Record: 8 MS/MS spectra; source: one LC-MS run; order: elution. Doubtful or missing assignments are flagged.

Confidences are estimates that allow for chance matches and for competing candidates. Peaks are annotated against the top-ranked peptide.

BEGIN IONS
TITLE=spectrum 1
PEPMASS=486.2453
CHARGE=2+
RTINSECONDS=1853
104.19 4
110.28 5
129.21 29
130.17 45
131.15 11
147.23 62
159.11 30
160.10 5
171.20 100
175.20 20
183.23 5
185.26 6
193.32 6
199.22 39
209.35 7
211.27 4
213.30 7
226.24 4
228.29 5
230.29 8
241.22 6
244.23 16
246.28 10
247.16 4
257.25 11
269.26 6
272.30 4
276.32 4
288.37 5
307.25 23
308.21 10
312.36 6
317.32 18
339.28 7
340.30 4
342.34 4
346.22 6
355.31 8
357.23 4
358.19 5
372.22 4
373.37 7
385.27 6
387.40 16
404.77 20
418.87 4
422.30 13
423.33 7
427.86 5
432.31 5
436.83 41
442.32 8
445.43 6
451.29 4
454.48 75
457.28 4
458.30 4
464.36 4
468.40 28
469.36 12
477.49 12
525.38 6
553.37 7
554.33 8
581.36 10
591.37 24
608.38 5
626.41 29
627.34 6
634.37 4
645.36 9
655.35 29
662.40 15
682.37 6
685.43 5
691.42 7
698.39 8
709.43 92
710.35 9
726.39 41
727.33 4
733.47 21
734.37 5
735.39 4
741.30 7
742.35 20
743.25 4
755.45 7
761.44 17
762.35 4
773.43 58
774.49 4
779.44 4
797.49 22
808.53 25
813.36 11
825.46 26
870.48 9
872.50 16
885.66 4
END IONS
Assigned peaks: 147.23 is y1 | 246.28 is y2 | 317.32 is y3 | 454.48 is y4 | 525.38 is y5 | 626.41 is y6 | 773.43 is y7 | 387.40 is y7²⁺ | 872.50 is y8 | 436.83 is y8²⁺ | 199.22 is b2 | 346.22 is b3 | 655.35 is b6 | 726.39 is b7 | 825.46 is b8 | 129.21 is y1-H2O | 130.17 is y1-NH3 | 228.29 is y2-H2O | 608.38 is y6-H2O | 755.45 is y7-H2O | 171.20 is a2 | 698.39 is a7 | 797.49 is a8 | 477.49 is p-H2O²⁺ | 727.33 is b7+i | 774.49 is y7+i
Interpretation: VVM[+15.9949]TADAVK + a sodium ion in place of a proton (+21.982 Da) (site open), highly likely, 90%

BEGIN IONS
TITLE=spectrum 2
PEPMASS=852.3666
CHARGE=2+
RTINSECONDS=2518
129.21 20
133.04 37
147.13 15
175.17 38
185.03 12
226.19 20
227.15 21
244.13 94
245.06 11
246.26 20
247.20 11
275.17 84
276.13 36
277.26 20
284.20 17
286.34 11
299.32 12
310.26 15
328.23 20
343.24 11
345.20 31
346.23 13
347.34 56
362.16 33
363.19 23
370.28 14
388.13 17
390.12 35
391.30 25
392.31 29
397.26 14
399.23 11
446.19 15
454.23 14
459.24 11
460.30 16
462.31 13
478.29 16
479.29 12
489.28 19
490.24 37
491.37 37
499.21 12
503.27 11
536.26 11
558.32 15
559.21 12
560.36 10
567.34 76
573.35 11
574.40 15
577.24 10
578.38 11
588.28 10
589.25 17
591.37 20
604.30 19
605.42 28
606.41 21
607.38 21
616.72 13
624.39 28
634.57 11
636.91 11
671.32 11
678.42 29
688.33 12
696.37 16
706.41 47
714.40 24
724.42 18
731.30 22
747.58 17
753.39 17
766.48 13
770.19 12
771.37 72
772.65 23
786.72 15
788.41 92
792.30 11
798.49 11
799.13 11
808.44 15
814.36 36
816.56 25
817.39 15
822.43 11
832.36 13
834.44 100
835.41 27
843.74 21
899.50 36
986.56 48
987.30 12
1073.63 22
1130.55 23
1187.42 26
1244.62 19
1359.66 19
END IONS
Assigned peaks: 175.17 is y1 | 246.26 is y2 | 347.34 is y3 | 567.34 is y5 | 714.40 is y6 | 771.37 is y7 | 899.50 is y8 | 986.56 is y9 | 1073.63 is y10 | 1130.55 is y11 | 1244.62 is y13 | 1359.66 is y14 | 244.13 is b2 | 345.20 is b3 | 460.30 is b4 | 574.40 is b6 | 696.37 is y6-H2O | 753.39 is y7-H2O | 226.19 is b2-H2O | 227.15 is b2-NH3 | 328.23 is b3-NH3 | 499.21 is b5-H2O | 489.28 is a5
Interpretation: DQTN[+0.9840]GGGSSQGFGYTAR, highly likely, 90%

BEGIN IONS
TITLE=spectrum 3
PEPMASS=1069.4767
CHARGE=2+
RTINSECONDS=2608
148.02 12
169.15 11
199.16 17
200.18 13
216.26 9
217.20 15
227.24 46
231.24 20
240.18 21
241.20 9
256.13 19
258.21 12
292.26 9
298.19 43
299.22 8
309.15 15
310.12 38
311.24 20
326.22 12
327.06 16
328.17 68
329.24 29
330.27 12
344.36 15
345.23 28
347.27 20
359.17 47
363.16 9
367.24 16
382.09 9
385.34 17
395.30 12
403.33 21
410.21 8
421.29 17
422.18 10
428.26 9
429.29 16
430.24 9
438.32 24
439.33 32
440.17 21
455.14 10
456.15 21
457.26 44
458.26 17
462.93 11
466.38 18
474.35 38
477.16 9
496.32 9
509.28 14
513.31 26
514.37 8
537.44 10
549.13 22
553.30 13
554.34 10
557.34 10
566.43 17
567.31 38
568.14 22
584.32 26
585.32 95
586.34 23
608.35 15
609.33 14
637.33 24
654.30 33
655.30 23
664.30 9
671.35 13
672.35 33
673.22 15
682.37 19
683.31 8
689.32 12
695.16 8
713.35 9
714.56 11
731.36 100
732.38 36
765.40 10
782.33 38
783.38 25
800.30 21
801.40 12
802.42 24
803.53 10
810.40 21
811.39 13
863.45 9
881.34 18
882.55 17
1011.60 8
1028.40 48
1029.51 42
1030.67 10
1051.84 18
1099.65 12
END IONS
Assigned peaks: 148.02 is y1 | 347.27 is y3 | 731.36 is y7 | 802.42 is y8 | 1028.40 is y10 | 1099.65 is y11 | 227.24 is b2 | 328.17 is b3 | 457.26 is b4 | 585.32 is b5 | 672.35 is b6 | 800.30 is b7 | 713.35 is y7-H2O | 310.12 is b3-H2O | 439.33 is b4-H2O | 567.31 is b5-H2O | 654.30 is b6-H2O | 782.33 is b7-H2O | 199.16 is a2 | 429.29 is a4 | 557.34 is a5 | 586.34 is b5+i | 673.22 is b6+i | 732.38 is y7+i | 801.40 is b7+i | 803.53 is y8+i
Interpretation: [+26.0157]-EATEQSQPAAAPEAPASEQAE, highly likely, 90%

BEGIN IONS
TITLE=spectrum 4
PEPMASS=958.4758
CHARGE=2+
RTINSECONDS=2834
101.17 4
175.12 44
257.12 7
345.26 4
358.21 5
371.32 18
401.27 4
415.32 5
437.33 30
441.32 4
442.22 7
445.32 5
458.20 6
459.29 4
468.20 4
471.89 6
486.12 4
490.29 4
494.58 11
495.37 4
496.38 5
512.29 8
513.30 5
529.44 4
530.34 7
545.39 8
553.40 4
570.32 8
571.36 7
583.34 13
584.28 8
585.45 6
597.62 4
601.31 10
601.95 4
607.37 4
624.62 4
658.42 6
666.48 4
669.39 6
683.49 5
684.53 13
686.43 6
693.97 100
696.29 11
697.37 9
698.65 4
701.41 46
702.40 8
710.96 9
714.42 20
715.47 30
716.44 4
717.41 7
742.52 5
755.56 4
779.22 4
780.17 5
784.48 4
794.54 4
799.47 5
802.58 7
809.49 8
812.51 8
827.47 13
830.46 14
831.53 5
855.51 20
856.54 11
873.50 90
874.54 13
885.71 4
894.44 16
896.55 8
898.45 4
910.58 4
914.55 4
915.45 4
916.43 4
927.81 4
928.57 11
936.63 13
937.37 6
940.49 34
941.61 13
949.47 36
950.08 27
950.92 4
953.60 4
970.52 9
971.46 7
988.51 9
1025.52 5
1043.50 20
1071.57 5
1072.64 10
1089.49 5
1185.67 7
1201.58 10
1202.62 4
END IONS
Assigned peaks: 175.12 is y1 | 371.32 is y3 | 701.41 is y6 | 873.50 is y8 | 988.51 is y9 | 1089.49 is y10 | 658.42 is y12²⁺ | 693.97 is y13²⁺ | 830.46 is y16²⁺ | 894.44 is y17²⁺ | 257.12 is b3 | 358.21 is b4 | 415.32 is b5 | 530.34 is b6 | 601.31 is b7 | 714.42 is b8 | 827.47 is b9 | 928.57 is b10 | 1043.50 is b11 | 683.49 is y6-H2O | 855.51 is y8-H2O | 970.52 is y9-H2O | 1071.57 is y10-H2O | 1185.67 is y11-NH3 | 512.29 is b6-H2O | 583.34 is b7-H2O | 696.29 is b8-H2O | 809.49 is b9-H2O | 910.58 is b10-H2O | 1025.52 is b11-H2O | 101.17 is a2 | 686.43 is a8 | 1072.64 is y10-NH3 or a12 | 949.47 is p-H2O²⁺ | 702.40 is y6+i | 856.54 is y8-H2O+i | 874.54 is y8+i
Interpretation: AGQTGDALLTN[+0.9840]GDSSRPVR, almost certain, 99%

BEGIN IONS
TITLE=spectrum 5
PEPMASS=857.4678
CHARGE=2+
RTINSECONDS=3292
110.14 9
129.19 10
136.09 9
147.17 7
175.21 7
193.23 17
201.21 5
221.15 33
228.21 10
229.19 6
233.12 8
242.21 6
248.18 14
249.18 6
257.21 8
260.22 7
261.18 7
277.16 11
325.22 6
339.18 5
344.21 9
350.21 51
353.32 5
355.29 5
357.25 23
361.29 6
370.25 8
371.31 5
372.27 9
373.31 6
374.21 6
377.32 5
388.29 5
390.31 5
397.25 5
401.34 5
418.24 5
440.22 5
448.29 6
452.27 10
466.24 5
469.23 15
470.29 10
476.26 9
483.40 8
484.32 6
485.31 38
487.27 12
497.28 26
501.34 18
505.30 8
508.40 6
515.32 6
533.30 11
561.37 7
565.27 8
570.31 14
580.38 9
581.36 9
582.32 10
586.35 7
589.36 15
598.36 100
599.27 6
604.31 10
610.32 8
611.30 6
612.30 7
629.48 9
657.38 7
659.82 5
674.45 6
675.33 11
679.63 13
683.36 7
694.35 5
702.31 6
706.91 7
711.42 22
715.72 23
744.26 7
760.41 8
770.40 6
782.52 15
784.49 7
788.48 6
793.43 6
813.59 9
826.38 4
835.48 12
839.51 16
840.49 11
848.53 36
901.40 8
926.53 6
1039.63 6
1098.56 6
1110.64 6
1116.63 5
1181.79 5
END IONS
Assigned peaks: 147.17 is y1 | 260.22 is y2 | 501.34 is y5 | 598.36 is y6 | 813.59 is y8 | 926.53 is y9 | 1039.63 is y10 | 1110.64 is y11 | 1181.79 is y12 | 228.21 is b3 | 325.22 is b4 | 533.30 is b6 | 604.31 is b7 | 675.33 is b8 | 788.48 is b9 | 901.40 is b10 | 1116.63 is b12 | 242.21 is y2-H2O | 483.40 is y5-H2O | 580.38 is y6-H2O | 515.32 is b6-H2O | 586.35 is b7-H2O | 657.38 is b8-H2O | 770.40 is b9-H2O | 1098.56 is b12-H2O | 505.30 is a6 | 129.19 is a2 or y1-H2O | 848.53 is p-H2O²⁺ | 110.14 is immonium H | 599.27 is y6+i
Interpretation: [+42.0106]-GGAPAHAALLSQPPGSLK, more likely than not, 75%

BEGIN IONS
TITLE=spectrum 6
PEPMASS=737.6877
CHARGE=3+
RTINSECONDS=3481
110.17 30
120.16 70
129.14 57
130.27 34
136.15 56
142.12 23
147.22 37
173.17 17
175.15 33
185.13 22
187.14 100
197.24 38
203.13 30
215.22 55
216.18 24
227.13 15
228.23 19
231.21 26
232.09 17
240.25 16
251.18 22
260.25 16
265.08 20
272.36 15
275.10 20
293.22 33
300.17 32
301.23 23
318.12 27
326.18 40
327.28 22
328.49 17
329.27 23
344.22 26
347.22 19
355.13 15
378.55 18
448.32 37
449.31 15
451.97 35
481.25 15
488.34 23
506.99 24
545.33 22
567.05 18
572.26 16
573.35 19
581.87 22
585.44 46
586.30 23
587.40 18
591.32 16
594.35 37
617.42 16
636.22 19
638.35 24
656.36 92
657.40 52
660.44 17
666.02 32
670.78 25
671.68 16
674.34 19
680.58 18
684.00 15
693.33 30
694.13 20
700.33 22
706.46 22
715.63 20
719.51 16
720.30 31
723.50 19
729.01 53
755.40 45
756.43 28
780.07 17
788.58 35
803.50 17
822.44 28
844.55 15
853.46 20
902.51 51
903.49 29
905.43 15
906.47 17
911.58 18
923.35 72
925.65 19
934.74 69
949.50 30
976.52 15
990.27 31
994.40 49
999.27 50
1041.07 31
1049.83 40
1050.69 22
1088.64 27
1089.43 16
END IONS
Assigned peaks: 147.22 is y1 | 260.25 is y2 | 347.22 is y3 | 448.32 is y4 | 585.44 is y5 | 293.22 is y5²⁺ | 656.36 is y6 | 755.40 is y7 | 902.51 is y8 | 451.97 is y8²⁺ | 1088.64 is y10 | 788.58 is y14²⁺ | 934.74 is y16²⁺ | 999.27 is y17²⁺ | 1049.83 is y18²⁺ | 215.22 is b2 | 344.22 is b3 | 636.22 is b5 | 729.01 is b12²⁺ | 976.52 is b17²⁺ | 129.14 is y1-H2O | 187.14 is a2 | 110.17 is immonium H | 120.16 is immonium F | 136.15 is immonium Y | 449.31 is y4+i | 586.30 is y5+i | 657.40 is y6+i | 756.43 is y7+i | 903.49 is y8+i
Interpretation: ITEYEKDEN[+0.9840]GEFVAHTSLK, more likely than not, 70%

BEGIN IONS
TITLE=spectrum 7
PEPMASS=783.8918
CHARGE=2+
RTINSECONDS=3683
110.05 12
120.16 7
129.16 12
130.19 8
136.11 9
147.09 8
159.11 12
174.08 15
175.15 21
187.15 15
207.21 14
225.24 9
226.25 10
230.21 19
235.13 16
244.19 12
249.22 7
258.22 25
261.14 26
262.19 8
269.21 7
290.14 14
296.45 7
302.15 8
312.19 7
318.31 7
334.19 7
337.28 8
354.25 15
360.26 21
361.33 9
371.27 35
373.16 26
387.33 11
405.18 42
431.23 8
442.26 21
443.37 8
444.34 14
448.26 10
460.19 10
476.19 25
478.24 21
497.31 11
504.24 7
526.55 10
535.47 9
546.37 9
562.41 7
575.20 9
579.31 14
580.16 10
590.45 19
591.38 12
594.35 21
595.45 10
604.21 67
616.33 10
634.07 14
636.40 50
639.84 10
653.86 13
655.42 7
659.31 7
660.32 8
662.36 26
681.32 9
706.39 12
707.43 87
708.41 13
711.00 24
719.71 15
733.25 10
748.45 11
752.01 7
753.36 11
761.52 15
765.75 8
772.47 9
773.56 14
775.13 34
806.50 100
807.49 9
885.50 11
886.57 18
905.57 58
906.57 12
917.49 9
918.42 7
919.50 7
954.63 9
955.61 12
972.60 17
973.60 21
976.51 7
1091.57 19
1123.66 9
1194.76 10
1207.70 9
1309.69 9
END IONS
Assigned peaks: nothing assigned
Interpretation: unknown

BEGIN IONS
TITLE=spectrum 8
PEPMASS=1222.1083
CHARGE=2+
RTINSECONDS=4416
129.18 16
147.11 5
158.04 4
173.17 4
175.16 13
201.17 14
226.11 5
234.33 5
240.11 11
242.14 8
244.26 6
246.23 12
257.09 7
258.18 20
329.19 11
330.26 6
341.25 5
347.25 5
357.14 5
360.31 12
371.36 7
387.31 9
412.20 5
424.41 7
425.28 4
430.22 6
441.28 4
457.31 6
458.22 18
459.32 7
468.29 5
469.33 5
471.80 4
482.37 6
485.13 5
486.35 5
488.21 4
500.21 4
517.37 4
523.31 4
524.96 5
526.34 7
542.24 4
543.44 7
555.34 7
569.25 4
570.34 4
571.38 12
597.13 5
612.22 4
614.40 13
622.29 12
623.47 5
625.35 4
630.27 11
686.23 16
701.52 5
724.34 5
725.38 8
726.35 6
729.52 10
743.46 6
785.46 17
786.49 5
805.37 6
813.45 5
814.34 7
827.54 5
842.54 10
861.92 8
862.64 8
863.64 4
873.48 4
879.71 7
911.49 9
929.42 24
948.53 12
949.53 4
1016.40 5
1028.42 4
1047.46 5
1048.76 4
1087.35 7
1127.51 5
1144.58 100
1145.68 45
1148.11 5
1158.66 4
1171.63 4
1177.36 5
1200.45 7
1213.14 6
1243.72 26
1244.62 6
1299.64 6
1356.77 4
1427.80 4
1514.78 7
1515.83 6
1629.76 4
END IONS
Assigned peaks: 175.16 is y1 | 246.23 is y2 | 360.31 is y3 | 459.32 is y4 | 622.29 is y5 | 785.46 is y6 | 948.53 is y7 | 1047.46 is y8 | 1144.58 is y9 | 1243.72 is y10 | 1356.77 is y11 | 1427.80 is y12 | 1514.78 is y13 | 201.17 is b2 | 329.19 is b3 | 458.22 is b4 | 571.38 is b5 | 686.23 is b6 | 929.42 is b8 | 1299.64 is b12 | 1127.51 is y9-NH3 | 911.49 is b8-H2O | 173.17 is a2 | 430.22 is a4 | 1213.14 is p-H2O²⁺ | 623.47 is y5+i | 949.53 is y7+i | 1145.68 is y9+i | 1244.62 is y10+i | 1515.83 is y13+i
Interpretation: AEQQ[+0.9840]LDKDSAIVPVYYYVNAR, about even, 55%; alternatively AEQ[+0.9840]QLDKDSAIVPVYYYVNAR, about even, 40%

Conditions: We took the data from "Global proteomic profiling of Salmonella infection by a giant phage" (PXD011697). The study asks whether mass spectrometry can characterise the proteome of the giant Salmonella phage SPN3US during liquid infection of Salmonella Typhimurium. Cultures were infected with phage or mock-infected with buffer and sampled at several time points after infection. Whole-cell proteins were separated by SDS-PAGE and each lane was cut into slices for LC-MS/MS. Recorded for this sample: organism: Salmonella enterica serovar Typhimurium; material: cells; medium: M9CA medium with glucose. Digested with trypsin. These spectra were measured on Orbitrap Fusion Lumos. Fragment m/z values are accurate only to about 0.5.